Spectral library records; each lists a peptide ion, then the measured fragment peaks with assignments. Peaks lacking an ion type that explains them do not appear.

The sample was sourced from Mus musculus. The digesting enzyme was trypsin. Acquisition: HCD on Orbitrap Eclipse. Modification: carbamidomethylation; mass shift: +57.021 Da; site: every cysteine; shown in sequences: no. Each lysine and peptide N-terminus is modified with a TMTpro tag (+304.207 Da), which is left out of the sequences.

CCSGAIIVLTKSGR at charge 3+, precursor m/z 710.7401
175.119 1613 "y1+"
305.215 1851 "tag ion"
319.173 1698 "y3+"
465.245 2659 "b1+"
705.070 1650 "precursor-NH3+++"
769.330 3549 "b4+"
835.498 1653 "y5-NH3+"
840.367 10000 "b5+"
852.523 4545 "y5+"
953.451 7905 "b6+"
965.607 5759 "y6+"
1064.675 6791 "y7+"
1066.535 2639 "b7+"
1177.759 5618 "y8+"
1290.843 2337 "y9+"
1291.847 3251 "y9+ iso1"
1418.903 1853 "y11+"
1419.906 2529 "y11+ iso1"
Probability: 99%

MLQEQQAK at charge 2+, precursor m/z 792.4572
305.215 4286 "tag ion"
408.260 3129 "a1+"
436.255 10000 "b1+"
451.320 6376 "y1+"
521.345 1139 "a2+"
522.357 5371 "y2+"
549.339 5276 "b2+"
633.389 1101 "y3-NH3+"
649.403 1498 "a3+"
650.416 2931 "y3+"
677.398 5481 "b3+"
761.449 1468 "y4-NH3+"
778.474 2505 "y4+"
783.944 1168 "precursor-NH3++"
806.441 5152 "b4+"
906.505 1028 "a5+"
907.516 3236 "y5+"
934.499 4689 "b5+"
1018.552 1444 "y6-NH3+"
1035.576 1802 "y6+"
1062.558 5509 "b6+"
1133.595 3197 "b7+"
1148.660 3191 "y7+"
Probability: 99%

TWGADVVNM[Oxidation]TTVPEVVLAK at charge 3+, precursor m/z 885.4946
305.214 2273 "tag ion"
326.172 4521 "int. VPE"
451.320 8455 "y1+"
522.357 8925 "y2+"
635.441 3604 "y3+"
649.362 2319 "b3+"
734.511 3317 "y4+"
835.427 10000 "b5+"
934.495 7519 "b6+"
1033.564 4840 "b7+"
1059.674 5336 "y7+"
Probability: 99%

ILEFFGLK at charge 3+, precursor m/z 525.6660
120.081 10000 "imm F"
177.102 190 "int. FG-CO"
205.097 227 "int. FG"
267.149 389 "int. FF-CO"
295.145 153 "int. FF"
305.215 1017 "tag ion"
352.165 116 "int. FFG"
390.304 1276 "a1+"
418.299 3535 "b1+"
451.320 5596 "y1+"
503.388 193 "a2+"
531.383 3059 "b2+"
564.404 1165 "y2+"
603.415 105 "y3-H2O+"
621.426 3086 "y3+"
632.430 911 "a3+"
660.426 8262 "b3+"
768.494 454 "y4+"
779.499 1072 "a4+"
789.484 227 "b4-H2O+"
807.494 2991 "b4+"
926.565 136 "a5+"
954.562 270 "b5+"
1011.584 640 "b6+"
Probability: 99%

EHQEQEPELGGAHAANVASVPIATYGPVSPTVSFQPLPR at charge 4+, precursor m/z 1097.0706
183.149 3069 "int. PI-CO"
211.144 1700 "int. PI"
282.182 1261 "int. PIA"
284.161 1329 "int. SVP"
478.742 1100 "b5++"
482.309 2482 "y4+"
543.263 2032 "b6++"
571.319 1981 "b2+"
668.323 1271 "b16+++"
701.346 1454 "b17+++"
828.419 1102 "b4+"
844.469 3721 "y7+"
873.923 2119 "b13++"
909.441 2015 "b14++"
944.961 1327 "b15++"
1001.982 3367 "b16++"
1051.516 2676 "b17++"
1052.017 4167 "b17++ iso1"
1085.520 3535 "b6+"
1087.034 3083 "b18++"
1121.544 6538 "b19-H2O++"
1130.550 2646 "b19++"
1141.637 10000 "y10+"
1171.080 3276 "b20-H2O++"
1171.580 7622 "b20-NH3++"
1180.084 2312 "b20++"
1228.670 5786 "y11+"
1424.791 5933 "y13+"
1481.812 7349 "y14+"
1644.881 1477 "y15+"
1645.882 1680 "y15+ iso1"
Probability: 98%

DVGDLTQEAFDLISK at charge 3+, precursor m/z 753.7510
120.081 2312 "imm F"
201.123 453 "int. IS"
230.114 1016 "int. TQ"
240.098 398 "int. QE-H2O"
258.109 1547 "int. QE"
263.103 810 "int. FD"
305.215 734 "tag ion"
334.140 643 "int. AFD"
359.156 595 "int. TQE"
420.242 1566 "b1+"
451.320 3159 "y1+"
519.310 1378 "b2+"
538.352 7393 "y2+"
576.332 1011 "b3+"
651.437 2688 "y3+"
691.359 10000 "b4+"
764.521 795 "y4+"
776.449 476 "a5+"
804.443 5645 "b5+"
879.547 703 "y5+"
887.480 2150 "b6-H2O+"
905.491 3596 "b6+"
1033.549 1133 "b7+"
1162.592 828 "b8+"
1233.630 527 "b9+"
1495.724 580 "b11+"
Probability: 99%